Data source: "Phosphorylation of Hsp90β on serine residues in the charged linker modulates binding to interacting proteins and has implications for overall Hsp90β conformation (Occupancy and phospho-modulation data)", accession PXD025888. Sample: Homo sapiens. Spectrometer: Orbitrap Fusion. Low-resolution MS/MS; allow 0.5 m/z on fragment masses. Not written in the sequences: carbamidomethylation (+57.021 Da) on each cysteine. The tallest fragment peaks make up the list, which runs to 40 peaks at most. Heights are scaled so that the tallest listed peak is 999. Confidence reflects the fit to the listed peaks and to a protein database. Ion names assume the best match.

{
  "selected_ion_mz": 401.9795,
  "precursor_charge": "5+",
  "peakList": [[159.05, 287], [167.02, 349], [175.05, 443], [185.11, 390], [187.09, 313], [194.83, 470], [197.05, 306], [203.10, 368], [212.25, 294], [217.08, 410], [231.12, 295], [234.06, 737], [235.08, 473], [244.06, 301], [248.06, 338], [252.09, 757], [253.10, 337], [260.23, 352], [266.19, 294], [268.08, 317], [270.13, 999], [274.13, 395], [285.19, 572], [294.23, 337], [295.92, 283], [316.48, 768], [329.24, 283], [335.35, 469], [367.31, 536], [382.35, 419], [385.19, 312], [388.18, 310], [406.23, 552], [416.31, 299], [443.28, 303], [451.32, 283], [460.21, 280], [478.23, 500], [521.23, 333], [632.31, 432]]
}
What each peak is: no assignments
ID: no peptide assigned